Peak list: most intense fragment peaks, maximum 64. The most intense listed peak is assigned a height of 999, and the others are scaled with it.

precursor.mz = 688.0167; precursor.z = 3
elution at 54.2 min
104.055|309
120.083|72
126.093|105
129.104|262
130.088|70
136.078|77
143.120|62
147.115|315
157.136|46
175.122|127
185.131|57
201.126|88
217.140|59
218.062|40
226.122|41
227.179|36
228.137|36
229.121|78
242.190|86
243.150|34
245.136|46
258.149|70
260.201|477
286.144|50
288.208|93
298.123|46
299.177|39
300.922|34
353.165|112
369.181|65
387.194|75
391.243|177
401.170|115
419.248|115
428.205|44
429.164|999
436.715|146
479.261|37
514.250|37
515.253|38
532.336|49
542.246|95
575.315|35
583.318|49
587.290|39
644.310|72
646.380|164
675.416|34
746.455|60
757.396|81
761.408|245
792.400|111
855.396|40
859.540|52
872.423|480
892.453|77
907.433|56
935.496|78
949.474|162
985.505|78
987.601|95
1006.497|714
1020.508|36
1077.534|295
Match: NKNETGIDIAGGMDNLMLR
Est. probability: 99%
Lower-ranked matches: none
Modifications: none
Monoisotopic mass: 2060.9983 Da
Precursor mass error: +14.5 ppm
Bond coverage: 15 of 18
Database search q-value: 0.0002
From protein: GTP pyrophosphokinase (rsh, A0A1D2KV69)
Neutral mass: 2061.028 Da
Order taken from the database: N1-K2, N3-T5
Peak assignments: 175.122 = y1+, 288.208 = y2+, 419.248 = y3+, 532.336 = y4+, 646.380 = y5+, 761.408 = y6+, 892.453 = y7+, 949.474 = y8+, 1006.497 = y9+, 1077.534 = y10+, 243.150 = b2+, 587.290 = b5+, 644.310 = b6+, 757.396 = b7+, 872.423 = b8+, 436.715 = b8++, 985.505 = b9+, 226.122 = b2-NH3+, 855.396 = b8-NH3+, 428.205 = b8-NH3++, 157.136 = int(IA-CO), 185.131 = int(IA), 201.126 = int(ID-CO), 217.140 = int(LM-CO), 228.137 = int(NL), 229.121 = int(ID), 245.136 = int(LM), 286.144 = int(GID), 299.177 = int(IAGG), 387.194 = int(TGID), 104.055 = M immonium

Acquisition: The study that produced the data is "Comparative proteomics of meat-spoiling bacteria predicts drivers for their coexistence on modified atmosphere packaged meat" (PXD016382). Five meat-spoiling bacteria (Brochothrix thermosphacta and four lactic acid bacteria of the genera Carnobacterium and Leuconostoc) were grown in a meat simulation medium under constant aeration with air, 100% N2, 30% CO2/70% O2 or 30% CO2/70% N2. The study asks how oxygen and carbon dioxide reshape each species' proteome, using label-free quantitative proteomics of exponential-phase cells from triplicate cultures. Sample details: material: bacterial cells; medium: meat simulation medium; time: exponential growth phase. For digestion, trypsin was used. Instrument: Q Exactive HF-X (fragmentation by HCD).